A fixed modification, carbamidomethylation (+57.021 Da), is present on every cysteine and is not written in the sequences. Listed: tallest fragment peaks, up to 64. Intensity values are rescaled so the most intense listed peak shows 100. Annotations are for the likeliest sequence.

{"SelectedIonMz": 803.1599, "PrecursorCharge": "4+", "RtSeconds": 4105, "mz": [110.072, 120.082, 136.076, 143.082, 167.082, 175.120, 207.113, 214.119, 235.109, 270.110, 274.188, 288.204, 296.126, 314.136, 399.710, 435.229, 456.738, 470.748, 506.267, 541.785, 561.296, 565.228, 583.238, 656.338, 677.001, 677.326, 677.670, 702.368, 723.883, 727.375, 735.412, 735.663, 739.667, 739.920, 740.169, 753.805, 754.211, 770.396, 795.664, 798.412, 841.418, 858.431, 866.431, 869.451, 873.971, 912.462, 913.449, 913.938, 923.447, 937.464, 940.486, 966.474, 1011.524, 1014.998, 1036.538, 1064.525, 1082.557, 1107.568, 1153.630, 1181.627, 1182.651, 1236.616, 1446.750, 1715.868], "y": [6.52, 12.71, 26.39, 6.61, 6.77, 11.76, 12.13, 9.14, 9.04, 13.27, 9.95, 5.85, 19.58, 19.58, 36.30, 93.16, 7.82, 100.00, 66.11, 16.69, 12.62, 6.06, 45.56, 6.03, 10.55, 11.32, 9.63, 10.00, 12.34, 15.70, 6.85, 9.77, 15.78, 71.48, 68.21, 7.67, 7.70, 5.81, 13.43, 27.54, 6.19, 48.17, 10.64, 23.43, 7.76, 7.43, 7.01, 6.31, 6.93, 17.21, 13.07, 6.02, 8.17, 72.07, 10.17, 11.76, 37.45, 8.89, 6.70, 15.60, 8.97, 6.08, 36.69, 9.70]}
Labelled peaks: {"y7": 866.431, "y8": 937.464, "y9": 1036.538, "y10": 1107.568, "y11": 1236.616, "y13": 1446.750, "y13^2": 723.883, "y16": 1715.868, "y16^2": 858.431, "y18^2": 966.474, "y19^2": 1014.998, "y19^3": 677.001, "y20^2": 1064.525, "b6": 656.338, "b7": 727.375, "b8": 798.412, "b8^2": 399.710, "b9": 869.451, "b9^2": 435.229, "b10": 940.486, "b10^2": 470.748, "b11": 1011.524, "b11^2": 506.267, "b12": 1082.557, "b12^2": 541.785, "b13": 1181.627, "y17-H2O^2": 913.938, "b4-NH3^2": 235.109, "a13": 1153.630, "int. AA": 143.082, "int. AAA": 214.119, "int. PGD": 270.110, "int. PSE-H2O": 296.126, "int. PSE": 314.136, "int. PSEPGD": 583.238, "immonium F": 120.082}
Candidate: EREAAVAAAAAAVPSEPGDPLEAVAFEEKEGK (confidence 98%)
Modified residues: none; Theoretical neutral mass: 3208.5888 Da; Bonds covered: 16 of 31; Source protein: Tyrosine 3-monooxygenase (TH, P07101); Observed mass: 3208.610 Da

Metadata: Taxonomy: Homo sapiens. Digestion: trypsin. Peptides were fragmented with HCD.